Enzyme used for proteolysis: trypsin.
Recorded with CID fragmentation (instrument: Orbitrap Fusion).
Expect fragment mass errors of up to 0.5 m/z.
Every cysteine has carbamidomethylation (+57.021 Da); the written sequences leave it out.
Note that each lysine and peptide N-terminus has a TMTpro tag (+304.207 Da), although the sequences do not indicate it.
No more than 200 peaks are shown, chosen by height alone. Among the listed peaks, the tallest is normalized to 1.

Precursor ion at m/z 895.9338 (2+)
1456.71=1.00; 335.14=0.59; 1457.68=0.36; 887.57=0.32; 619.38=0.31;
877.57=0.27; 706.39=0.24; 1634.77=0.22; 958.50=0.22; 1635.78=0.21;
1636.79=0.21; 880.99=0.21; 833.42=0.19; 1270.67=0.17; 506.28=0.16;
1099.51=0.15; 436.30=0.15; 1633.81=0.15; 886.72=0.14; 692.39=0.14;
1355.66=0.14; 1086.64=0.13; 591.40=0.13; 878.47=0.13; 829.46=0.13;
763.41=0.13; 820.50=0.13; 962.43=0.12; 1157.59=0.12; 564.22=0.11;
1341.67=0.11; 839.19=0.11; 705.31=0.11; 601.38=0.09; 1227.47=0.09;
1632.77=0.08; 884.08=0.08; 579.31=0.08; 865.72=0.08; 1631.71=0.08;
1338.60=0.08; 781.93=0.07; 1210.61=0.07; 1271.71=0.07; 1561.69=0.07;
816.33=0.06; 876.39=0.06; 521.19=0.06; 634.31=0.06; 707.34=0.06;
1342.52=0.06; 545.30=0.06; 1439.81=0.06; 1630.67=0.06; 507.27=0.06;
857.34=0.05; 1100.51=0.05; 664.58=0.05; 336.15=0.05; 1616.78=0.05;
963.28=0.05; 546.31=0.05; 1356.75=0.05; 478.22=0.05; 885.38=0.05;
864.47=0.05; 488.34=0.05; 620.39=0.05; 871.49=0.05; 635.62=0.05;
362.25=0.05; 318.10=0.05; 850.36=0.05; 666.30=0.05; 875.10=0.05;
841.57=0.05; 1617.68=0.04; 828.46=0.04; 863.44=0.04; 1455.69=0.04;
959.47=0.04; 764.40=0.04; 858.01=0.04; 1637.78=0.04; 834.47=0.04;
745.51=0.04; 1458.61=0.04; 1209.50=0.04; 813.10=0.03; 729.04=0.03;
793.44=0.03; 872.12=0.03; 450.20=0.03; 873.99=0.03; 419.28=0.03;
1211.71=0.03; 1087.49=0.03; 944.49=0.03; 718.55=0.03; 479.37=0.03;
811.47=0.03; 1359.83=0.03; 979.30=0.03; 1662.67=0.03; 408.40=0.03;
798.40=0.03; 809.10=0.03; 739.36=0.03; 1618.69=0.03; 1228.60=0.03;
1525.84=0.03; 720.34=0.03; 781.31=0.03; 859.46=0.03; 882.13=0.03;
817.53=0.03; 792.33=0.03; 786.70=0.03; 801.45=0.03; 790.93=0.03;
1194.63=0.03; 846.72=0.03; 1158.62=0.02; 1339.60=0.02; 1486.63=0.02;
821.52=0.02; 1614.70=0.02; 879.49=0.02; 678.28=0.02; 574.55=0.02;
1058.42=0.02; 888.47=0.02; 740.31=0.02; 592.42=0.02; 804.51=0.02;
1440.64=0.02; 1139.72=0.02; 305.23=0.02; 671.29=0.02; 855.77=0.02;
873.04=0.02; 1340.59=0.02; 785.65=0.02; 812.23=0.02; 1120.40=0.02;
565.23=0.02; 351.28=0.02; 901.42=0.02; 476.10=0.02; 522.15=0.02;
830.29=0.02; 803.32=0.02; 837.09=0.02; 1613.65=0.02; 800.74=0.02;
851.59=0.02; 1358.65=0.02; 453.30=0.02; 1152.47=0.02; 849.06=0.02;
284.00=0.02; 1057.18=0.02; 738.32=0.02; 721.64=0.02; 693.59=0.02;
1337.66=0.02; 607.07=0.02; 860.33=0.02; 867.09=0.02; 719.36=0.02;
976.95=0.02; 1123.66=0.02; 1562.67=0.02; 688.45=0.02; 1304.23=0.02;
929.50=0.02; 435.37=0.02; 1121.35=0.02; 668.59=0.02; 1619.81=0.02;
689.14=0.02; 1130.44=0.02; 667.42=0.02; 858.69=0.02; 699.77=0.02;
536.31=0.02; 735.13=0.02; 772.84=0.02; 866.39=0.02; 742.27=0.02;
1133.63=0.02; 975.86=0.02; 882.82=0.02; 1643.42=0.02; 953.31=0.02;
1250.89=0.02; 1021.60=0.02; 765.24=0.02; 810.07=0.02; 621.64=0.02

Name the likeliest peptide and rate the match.
1) MQQHEQALADCR 99%

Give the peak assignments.
335.14 y2, 436.30 b1, 450.20 y3, 521.19 y4, 522.15 y4 isotope, 564.22 b2, 565.23 b2 isotope, 579.31 b7^2, 634.31 y5, 692.39 b3, 705.31 y6, 801.45 a4, 811.47 b4-H2O, 829.46 b4, 830.29 b4 isotope, 833.42 y7, 834.47 y7 isotope, 886.72 precursor-H2O^2, 944.49 y8-H2O, 958.50 b5, 959.47 b5 isotope, 962.43 y8, 963.28 y8 isotope, 1086.64 b6, 1087.49 b6 isotope, 1099.51 y9, 1100.51 y9 isotope, 1157.59 b7, 1158.62 b7 isotope, 1227.47 y10, 1228.60 y10 isotope, 1270.67 b8, 1271.71 b8 isotope, 1338.60 y11-NH3, 1339.60 y11-NH3 isotope, 1341.67 b9, 1342.52 b9 isotope, 1355.66 y11, 1356.75 y11 isotope, 1439.81 b10-NH3, 1440.64 b10-NH3 isotope, 1456.71 b10, 1457.68 b10 isotope, 1616.78 b11, 1617.68 b11 isotope

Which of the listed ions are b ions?
b1, b2, b3, b4, b5, b6, b7, b8, b9, b10 and b11.

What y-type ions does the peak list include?
y2, y3, y4, y5, y6, y7, y8, y9, y10 and y11.

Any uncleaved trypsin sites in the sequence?
None were missed.